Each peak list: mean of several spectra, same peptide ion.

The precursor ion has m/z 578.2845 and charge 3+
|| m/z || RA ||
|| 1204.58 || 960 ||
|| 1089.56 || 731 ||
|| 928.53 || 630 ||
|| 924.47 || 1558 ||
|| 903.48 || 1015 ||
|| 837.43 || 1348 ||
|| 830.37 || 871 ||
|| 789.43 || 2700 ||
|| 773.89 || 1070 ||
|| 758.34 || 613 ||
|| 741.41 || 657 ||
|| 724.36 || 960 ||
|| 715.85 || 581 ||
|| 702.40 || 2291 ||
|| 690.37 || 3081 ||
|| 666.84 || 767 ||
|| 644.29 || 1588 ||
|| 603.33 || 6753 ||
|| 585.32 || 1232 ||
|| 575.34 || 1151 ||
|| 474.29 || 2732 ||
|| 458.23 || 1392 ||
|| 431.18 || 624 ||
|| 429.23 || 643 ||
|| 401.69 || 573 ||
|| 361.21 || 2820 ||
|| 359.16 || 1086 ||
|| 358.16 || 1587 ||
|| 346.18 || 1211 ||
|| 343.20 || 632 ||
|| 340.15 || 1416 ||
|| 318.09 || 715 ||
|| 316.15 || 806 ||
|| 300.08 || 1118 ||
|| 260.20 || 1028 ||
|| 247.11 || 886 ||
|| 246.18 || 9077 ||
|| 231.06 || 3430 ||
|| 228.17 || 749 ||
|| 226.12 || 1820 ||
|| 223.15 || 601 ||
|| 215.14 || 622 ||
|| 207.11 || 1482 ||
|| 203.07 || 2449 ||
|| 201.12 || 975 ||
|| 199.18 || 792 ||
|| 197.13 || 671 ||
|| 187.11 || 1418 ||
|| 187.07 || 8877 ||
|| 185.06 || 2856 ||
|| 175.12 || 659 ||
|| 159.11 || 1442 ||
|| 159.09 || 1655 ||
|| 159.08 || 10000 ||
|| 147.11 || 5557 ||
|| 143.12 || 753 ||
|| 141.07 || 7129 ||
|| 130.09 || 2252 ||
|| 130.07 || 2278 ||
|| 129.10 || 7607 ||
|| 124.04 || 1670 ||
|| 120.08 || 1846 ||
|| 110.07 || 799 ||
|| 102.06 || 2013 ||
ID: GEVDKDWNSVEIDVK - 0.99
Modified residues: none
Theoretical neutral mass: 1731.8315 Da
Matched intensity: 64%
Taxon: Escherichia coli
Ion assignments: 102.06: immonium E | 129.10: y1-18 | 130.09: y1-17 | 147.11: y1 | 159.08: a2 | 159.09: immonium W | 159.11: internal SV-28 | 187.07: b2 | 187.11: internal SV | 228.17: y2-18 | 246.18: y2 | 316.15: internal SVE | 340.15: internal EID-18 | 343.20: y3-18 | 358.16: internal EID | 359.16: internal DKD | 361.21: y3 | 429.23: internal SVEI | 458.23: internal VDKD | 474.29: y4 | 585.32: y5-18 | 603.33: y5 | 666.84: y11(2+) | 702.40: y6 | 715.85: y12-17(2+) | 724.36: y12(2+) | 773.89: y13(2+) | 789.43: y7 | 830.37: b7 | 903.48: y8 | 1089.56: y9 | 1204.58: y10

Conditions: Sample: Escherichia coli. The fragmentation method was HCD.